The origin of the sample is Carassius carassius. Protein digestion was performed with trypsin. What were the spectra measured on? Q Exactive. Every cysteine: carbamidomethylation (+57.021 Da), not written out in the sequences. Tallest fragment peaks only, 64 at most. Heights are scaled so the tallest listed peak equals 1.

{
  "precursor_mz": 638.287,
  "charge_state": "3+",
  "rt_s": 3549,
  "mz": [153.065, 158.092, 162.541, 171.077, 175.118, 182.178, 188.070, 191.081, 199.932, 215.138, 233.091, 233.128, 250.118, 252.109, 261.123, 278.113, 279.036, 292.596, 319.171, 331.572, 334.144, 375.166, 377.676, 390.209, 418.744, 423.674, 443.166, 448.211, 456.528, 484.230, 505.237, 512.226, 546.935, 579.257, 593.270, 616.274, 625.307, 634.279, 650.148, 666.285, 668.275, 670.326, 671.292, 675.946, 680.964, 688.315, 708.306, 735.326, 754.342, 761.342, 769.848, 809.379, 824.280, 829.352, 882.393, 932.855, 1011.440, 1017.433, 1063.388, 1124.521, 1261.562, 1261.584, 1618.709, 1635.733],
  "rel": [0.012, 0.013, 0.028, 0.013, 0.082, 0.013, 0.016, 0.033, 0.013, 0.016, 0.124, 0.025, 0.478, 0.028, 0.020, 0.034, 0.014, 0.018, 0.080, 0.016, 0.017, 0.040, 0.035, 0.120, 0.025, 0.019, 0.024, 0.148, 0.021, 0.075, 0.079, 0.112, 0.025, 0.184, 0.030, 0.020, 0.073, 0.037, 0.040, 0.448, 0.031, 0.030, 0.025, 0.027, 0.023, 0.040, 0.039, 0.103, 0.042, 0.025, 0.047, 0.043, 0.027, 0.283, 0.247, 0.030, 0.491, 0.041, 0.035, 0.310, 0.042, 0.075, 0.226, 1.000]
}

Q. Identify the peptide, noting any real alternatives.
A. NYPYNHIEFTEDTNR (99%)

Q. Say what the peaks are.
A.
175.12  y1 +R
390.21  y3 +TN
505.24  y4 +D
634.28  y5 +E
735.33  y6 +T
882.39  y7 +F
1011.44  y8 +E
1124.52  y9 +I
1261.58  y10 +H
688.32  y11++ +N
769.85  y12++ +Y
1635.73  y13 +P
278.11  b2 +NY
375.17  b3 +P
158.09  y1-NH3
616.27  y5-H2O
761.34  y12-NH3++
1618.71  y13-NH3
1261.56  b10-H2O
250.12  a2
233.13  int(YP-CO)
252.11  int(NH)
261.12  int(YP)
512.23  int(PYNH)
625.31  int(PYNHI)

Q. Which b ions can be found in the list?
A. b2 and b3.

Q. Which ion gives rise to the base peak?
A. The peak at m/z 1635.733 is y13: the last 13 residues (PYNHIEFTEDTNR), charge 1+.